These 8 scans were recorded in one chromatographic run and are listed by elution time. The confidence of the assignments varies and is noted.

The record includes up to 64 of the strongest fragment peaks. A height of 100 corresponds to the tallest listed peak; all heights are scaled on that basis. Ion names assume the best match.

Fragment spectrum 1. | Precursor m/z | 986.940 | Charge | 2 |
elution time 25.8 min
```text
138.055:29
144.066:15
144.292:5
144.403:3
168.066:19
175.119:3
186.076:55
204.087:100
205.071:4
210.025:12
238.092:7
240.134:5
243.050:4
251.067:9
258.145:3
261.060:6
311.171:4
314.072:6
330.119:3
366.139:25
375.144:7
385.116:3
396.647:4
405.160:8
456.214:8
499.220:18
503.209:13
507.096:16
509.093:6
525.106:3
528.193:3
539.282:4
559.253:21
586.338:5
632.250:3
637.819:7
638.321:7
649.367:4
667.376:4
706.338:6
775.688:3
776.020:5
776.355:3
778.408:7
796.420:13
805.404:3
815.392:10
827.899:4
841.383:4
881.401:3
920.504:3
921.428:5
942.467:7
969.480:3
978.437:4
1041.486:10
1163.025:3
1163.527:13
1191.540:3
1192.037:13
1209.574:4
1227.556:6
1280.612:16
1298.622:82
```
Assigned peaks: 706.34 [y6]; 805.40 [y7]; 942.47 [y8]; 258.15 [y2-H2O]; 1280.61 [y11-NH3]; 978.44 [precursor-NH3 2+]
Ranked matches:
* DNEETSQNIHVSNTQEK: 0.60

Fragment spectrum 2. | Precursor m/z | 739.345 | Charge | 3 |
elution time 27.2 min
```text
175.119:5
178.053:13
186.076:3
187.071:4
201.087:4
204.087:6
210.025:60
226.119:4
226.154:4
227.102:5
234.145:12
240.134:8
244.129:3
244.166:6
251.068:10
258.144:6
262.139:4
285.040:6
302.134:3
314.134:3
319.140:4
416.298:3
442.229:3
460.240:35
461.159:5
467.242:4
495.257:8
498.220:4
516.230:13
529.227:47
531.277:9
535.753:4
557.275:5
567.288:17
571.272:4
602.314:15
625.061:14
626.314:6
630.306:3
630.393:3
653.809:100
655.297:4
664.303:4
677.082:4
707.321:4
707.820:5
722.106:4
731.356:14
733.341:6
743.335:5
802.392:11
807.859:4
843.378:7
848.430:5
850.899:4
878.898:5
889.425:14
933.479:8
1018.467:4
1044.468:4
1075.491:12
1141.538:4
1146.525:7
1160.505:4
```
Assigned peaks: 234.15 [y2]; 460.24 [y4]; 531.28 [y5]; 602.31 [y6]; 731.36 [y7]; 802.39 [y8]; 889.43 [y9]; 1018.47 [y10]; 1075.49 [y11]; 1146.53 [y12]; 850.90 [y17 2+]; 1044.47 [y20 2+]; 258.14 [b2]; 516.23 [b4]; 535.75 [b9 2+]; 1141.54 [b10]; 571.27 [b10 2+]; 664.30 [b12 2+]; 707.82 [b13 2+]; 743.34 [b14 2+]; 807.86 [b15 2+]; 843.38 [b16 2+]; 878.90 [b17 2+]; 442.23 [y4-H2O]; 240.13 [b2-H2O]; 498.22 [b4-H2O]; 655.30 [b12-H2O 2+]; 733.34 [precursor-H2O 3+]; 314.13 [internal PES]; 626.31 [internal PKEEAA]
Ranked matches:
* KEEEPKEEAAGESAEAAPESK: 0.99
Share of listed intensity explained: 38%
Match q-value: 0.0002
Residues whose order the peaks leave open: P5-A9, P18-E19, S20-K21

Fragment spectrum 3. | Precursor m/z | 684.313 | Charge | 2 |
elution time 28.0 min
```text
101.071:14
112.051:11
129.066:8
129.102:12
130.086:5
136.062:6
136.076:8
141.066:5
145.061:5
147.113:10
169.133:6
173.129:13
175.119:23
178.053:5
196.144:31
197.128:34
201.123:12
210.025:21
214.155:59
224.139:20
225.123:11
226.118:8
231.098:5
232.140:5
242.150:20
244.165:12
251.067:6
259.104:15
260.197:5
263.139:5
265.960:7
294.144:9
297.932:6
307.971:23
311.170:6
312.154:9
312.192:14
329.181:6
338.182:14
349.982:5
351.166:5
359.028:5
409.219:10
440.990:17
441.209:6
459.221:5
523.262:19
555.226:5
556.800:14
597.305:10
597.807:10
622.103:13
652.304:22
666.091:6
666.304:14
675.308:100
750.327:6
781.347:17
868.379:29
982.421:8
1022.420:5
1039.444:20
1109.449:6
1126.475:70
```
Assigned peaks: 175.12 [y1]; 338.18 [y2]; 409.22 [y3]; 523.26 [y4]; 652.30 [y5]; 781.35 [y6]; 868.38 [y7]; 982.42 [y8]; 1039.44 [y9]; 1126.48 [y10]; 242.15 [b2]; 329.18 [b3]; 1022.42 [y9-NH3]; 1109.45 [y10-NH3]; 555.23 [y10-NH3 2+]; 224.14 [b2-H2O]; 225.12 [b2-NH3]; 311.17 [b3-H2O]; 312.15 [b3-NH3]; 101.07 [a1]; 214.16 [a2]; 675.31 [precursor-H2O 2+]; 145.06 [internal SG]; 173.13 [internal LS-CO]; 201.12 [internal LS]; 259.10 [internal SGN]; 136.08 [imm(Y)]
Ranked matches:
* QLSGNSEENAYR: 0.99
Share of listed intensity explained: 59%
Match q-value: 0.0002
Residues whose order the peaks leave open: Q1-L2

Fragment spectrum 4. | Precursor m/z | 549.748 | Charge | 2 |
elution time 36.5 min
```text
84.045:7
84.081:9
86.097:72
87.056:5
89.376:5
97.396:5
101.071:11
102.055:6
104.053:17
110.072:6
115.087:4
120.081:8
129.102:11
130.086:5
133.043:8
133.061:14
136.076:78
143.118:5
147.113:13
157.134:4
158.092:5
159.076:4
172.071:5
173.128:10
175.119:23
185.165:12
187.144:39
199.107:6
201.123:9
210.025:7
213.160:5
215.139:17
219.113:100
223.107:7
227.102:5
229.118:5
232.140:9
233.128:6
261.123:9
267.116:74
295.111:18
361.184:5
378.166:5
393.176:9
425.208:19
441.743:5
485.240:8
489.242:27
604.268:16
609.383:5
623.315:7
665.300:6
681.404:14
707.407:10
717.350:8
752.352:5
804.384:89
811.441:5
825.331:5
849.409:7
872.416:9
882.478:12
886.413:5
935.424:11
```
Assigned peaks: 175.12 [y1]; 361.18 [y3]; 489.24 [y4]; 604.27 [y5]; 717.35 [y6]; 804.38 [y7]; 935.42 [y8]; 295.11 [b2]; 158.09 [y1-NH3]; 267.12 [a2]; 173.13 [internal SL-CO]; 201.12 [internal SL]; 229.12 [internal LD]; 84.05 [imm(E-H2O)]; 86.10 [imm(L/I)]; 101.07 [imm(Q)]; 102.06 [imm(E)]; 104.05 [imm(M)]; 136.08 [imm(Y)]
Ranked matches:
* YMSLDQGER: 0.99
Share of listed intensity explained: 51%
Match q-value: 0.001
Residues whose order the peaks leave open: G7-E8

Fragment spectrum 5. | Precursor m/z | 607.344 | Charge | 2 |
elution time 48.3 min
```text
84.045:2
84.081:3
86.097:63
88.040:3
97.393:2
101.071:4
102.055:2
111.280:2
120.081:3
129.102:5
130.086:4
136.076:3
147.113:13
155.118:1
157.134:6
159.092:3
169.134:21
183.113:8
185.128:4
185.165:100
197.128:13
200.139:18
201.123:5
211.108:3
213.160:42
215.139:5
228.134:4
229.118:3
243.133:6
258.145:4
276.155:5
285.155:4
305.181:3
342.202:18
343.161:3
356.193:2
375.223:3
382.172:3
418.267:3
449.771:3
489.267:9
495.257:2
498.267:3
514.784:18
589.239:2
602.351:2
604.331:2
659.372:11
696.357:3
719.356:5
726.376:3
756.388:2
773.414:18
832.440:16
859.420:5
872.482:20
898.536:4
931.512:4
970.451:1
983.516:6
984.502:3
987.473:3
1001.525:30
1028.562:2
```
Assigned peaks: 147.11 [y1]; 276.16 [y2]; 375.22 [y3]; 489.27 [y4]; 602.35 [y5]; 659.37 [y6]; 773.41 [y7]; 872.48 [y8]; 1001.53 [y9]; 213.16 [b2]; 342.20 [b3]; 129.10 [y1-H2O]; 130.09 [y1-NH3]; 258.15 [y2-H2O]; 756.39 [y7-NH3]; 983.52 [y9-H2O]; 984.50 [y9-NH3]; 185.17 [a2]; 200.14 [internal LN-CO]; 201.12 [internal EV-CO]; 211.11 [internal EV-H2O]; 215.14 [internal IE-CO]; 228.13 [internal LN]; 229.12 [internal EV]; 243.13 [internal IE]; 285.16 [internal NGL]; 343.16 [internal EVN]; 84.05 [imm(E-H2O)]; 84.08 [imm(K-NH3)]; 86.10 [imm(L/I)]; 102.06 [imm(E)]
Ranked matches:
* VIEVNGLNVEK: 0.99
Share of listed intensity explained: 72%
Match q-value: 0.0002
Residues whose order the peaks leave open: V1-I2

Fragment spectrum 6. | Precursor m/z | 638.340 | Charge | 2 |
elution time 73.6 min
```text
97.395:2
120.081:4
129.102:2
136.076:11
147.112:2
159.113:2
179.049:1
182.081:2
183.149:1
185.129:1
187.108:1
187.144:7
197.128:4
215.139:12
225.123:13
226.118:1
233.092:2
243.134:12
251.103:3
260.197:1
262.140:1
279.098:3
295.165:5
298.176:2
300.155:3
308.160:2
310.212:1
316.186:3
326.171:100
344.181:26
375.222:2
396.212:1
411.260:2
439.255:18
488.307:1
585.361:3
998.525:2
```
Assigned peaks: 147.11 [y1]; 260.20 [y2]; 488.31 [y4]; 585.36 [y5]; 187.11 [b2]; 129.10 [y1-H2O]; 226.12 [b3-H2O]; 159.11 [a2]; 120.08 [imm(F)]
Ranked matches:
* VSGFNWPEVLK: 0.90
Share of listed intensity explained: 7%
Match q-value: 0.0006
Residues whose order the peaks leave open: V1-S2, G3-W6, E8-V9

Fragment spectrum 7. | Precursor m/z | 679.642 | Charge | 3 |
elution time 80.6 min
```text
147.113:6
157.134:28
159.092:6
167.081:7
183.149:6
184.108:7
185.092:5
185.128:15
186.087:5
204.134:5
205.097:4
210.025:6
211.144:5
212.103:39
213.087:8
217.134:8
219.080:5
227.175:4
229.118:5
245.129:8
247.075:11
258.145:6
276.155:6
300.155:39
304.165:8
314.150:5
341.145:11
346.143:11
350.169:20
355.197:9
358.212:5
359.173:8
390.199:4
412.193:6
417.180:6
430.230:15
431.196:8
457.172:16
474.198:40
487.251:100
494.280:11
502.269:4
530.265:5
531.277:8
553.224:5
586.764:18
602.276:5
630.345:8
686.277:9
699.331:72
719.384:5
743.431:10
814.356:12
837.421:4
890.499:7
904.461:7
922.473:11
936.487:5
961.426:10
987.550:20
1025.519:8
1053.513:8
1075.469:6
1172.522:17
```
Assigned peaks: 147.11 [y1]; 276.16 [y2]; 390.20 [y3]; 487.25 [y4]; 602.28 [y5]; 699.33 [y6]; 350.17 [y6 2+]; 814.36 [y7]; 961.43 [y8]; 1075.47 [y9]; 1172.52 [y10]; 586.76 [y10 2+]; 185.13 [b2]; 300.16 [b3]; 431.20 [b4]; 530.27 [b5]; 258.15 [y2-H2O]; 157.13 [a2]; 502.27 [a5]; 184.11 [internal PN-CO]; 185.09 [internal DP-CO]; 205.10 [internal FG]; 212.10 [internal PN]; 213.09 [internal DP]; 219.08 [internal DM-CO]; 229.12 [internal LD]; 247.08 [internal DM]; 304.17 [internal VFG]; 341.15 [internal PNE]; 346.14 [internal DMV]; 359.17 [internal PNF]; 474.20 [internal PNFD]; 553.22 [internal PDPNE]; 686.28 [internal PNFDPD]
Ranked matches:
* ALDMVFGMPNFDPDPNEK: 0.99
Share of listed intensity explained: 70%
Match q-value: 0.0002
Residues whose order the peaks leave open: A1-L2, F6-M8

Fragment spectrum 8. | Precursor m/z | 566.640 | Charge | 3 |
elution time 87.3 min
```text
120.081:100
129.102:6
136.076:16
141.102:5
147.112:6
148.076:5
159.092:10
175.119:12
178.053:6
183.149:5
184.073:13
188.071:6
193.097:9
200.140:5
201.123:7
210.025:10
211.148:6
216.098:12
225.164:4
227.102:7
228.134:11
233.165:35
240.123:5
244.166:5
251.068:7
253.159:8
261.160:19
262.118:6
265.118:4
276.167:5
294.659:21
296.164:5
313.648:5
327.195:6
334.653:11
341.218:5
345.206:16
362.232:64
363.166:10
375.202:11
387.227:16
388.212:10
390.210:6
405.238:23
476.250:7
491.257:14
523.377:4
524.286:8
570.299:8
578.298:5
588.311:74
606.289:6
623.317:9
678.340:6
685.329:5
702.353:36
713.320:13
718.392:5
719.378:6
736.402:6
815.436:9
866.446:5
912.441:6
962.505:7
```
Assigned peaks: 175.12 [y1]; 276.17 [y2]; 390.21 [y3]; 491.26 [y4]; 588.31 [y5]; 294.66 [y5 2+]; 702.35 [y6]; 815.44 [y7]; 962.51 [y8]; 719.38 [y12 2+]; 261.16 [b2]; 476.25 [b4]; 623.32 [b5]; 736.40 [b6]; 570.30 [y5-H2O]; 685.33 [y6-NH3]; 606.29 [b5-NH3]; 718.39 [b6-H2O]; 866.45 [b7-NH3]; 233.17 [a2]; 200.14 [internal IN-CO]; 216.10 [internal TN]; 228.13 [internal IN]; 262.12 [internal NF]; 363.17 [internal TNF]; 375.20 [internal NFL]; 120.08 [imm(F)]
Ranked matches:
* FLTNFLFINPTNTR: 0.99
Share of listed intensity explained: 56%
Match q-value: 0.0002
Residues whose order the peaks leave open: F1-L2, T3-N4

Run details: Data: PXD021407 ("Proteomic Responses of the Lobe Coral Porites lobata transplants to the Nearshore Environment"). The sample originates from Porites lobata. Reciprocal transplant experiment with lobe coral colonies from a polluted nearshore site and a less polluted offshore site, testing whether the populations are locally adapted. Fragments of three colonies per population were back- or cross-transplanted for 30 days (4 origin-by-site treatments) and the coral host proteome was compared. Coral host S9 fraction in 6 M urea, centrifuged to remove zooxanthellae; reduced, alkylated, trypsin-digested; nanoLC C18 (5-35% acetonitrile, 90 min) on Q Exactive, top-20 DDA, triplicate injections, QC every 5th injection. Sample details: material: coral fragment; extract: host S9 post-mitochondrial protein fraction, tryptic digest. Enzymatic digestion was performed using trypsin. Tandem mass spectra were obtained on Q Exactive by means of HCD fragmentation.